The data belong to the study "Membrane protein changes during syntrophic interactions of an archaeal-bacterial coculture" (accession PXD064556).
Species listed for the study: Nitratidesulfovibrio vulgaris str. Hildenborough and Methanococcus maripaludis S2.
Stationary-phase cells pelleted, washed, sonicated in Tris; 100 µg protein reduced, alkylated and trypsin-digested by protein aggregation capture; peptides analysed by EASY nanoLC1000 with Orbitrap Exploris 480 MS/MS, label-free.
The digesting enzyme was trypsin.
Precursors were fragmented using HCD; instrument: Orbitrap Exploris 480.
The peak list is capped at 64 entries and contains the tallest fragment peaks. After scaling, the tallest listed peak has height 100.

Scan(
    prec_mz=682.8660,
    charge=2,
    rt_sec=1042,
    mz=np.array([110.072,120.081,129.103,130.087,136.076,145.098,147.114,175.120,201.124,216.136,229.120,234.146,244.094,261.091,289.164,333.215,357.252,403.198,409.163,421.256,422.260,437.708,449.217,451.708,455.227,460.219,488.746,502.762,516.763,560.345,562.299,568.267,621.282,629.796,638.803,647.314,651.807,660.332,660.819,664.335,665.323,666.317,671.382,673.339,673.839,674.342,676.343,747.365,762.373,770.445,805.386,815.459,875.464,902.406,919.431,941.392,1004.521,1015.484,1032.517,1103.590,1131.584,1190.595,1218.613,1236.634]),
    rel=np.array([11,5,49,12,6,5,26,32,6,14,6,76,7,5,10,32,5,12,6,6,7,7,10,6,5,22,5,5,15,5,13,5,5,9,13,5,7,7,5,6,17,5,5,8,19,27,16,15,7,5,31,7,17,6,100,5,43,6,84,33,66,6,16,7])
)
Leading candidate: RYEINENIVSK (0.50); else RYELNENIVSK (0.50)
I/L variants: identical fragment masses.
Measured neutral mass: 1363.717 Da
Annotated peaks under the best match:
b7 919.431
b8 1032.517
y2 234.146
b9 1131.584
y1-18 129.103
a8 1004.521
a9 1103.590
y3 333.215
b6 805.386
y1 147.114
b7^2+ 460.219
b5 676.343
b10 1218.613
b8^2+ 516.763
y2-18 216.136
b4 562.299
y1-17 130.087
b6^2+ 403.198
b3 449.217
NE internal 244.094
b8-17 1015.484
b7-17 902.406
b7-17^2+ 451.708
imm(Y) 136.076
y5 560.345
y6-18 671.382